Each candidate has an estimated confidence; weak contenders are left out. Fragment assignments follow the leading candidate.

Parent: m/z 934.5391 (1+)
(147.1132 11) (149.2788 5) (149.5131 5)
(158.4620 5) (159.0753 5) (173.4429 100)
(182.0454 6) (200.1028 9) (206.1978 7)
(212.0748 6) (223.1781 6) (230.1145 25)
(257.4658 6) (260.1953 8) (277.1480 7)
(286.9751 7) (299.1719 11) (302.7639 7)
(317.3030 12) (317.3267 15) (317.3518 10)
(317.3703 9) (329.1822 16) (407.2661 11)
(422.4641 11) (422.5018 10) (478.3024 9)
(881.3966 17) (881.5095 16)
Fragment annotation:
- 147.1132: y1 +K
- 260.1953: y2 +L
- 407.2661: y3 +F
- 478.3024: y4 +A
- 159.0753: b2 +SA
- 230.1145: b3 +A
- 329.1822: b4 +V
- 299.1719: internal-AVQ
Hits:
1) SAAVQAFLK 0.99
Formula: C43H71N11O12 | Calculated mass: 933.5284 Da | Precursor error: +3.7 ppm | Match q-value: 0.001 | From protein: Protein SPT2 homolog (SPTY2D1, Q68D10) | Order taken from the database: S1-A2

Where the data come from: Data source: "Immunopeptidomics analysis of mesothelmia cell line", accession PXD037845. Taxonomy: Homo sapiens. Sample preparation did not include digestion with a protease. The instrument in this experiment was Orbitrap Fusion.